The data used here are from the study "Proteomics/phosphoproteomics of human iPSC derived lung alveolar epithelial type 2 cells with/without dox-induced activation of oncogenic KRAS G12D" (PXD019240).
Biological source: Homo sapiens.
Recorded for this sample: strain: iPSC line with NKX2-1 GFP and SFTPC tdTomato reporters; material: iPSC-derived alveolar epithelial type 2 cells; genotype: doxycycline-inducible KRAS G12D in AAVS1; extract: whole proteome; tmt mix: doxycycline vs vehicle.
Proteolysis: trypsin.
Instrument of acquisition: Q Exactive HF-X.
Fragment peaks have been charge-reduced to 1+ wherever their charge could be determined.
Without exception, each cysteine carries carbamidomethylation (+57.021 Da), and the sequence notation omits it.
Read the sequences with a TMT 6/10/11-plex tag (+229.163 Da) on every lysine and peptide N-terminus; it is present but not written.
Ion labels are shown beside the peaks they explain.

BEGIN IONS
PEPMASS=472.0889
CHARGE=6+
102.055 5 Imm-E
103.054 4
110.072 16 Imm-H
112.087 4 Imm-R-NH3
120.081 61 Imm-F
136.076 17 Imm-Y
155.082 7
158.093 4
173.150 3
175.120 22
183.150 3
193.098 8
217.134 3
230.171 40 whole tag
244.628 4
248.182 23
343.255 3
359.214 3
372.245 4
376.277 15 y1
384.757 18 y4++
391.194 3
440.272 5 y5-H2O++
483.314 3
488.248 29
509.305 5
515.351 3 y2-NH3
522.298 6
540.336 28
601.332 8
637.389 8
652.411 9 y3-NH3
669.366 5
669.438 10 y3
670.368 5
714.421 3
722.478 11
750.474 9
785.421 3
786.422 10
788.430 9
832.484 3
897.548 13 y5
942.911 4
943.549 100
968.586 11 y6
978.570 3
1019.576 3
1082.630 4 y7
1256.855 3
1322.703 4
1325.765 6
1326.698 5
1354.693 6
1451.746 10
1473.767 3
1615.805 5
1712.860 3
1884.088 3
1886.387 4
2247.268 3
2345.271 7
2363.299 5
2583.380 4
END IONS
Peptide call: FPGYDSESKEFNAEVHRK [0.90]
Mods: only the fixed ones | Calculated mass: 2826.4909 Da | Mass error: -0.4 ppm | Explained intensity: 36% | Backbone bonds with an ion: 6 of 17 | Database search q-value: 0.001 | Observed mass: 2826.490 Da | Residues the ladder does not order: F1-F11, H16-R17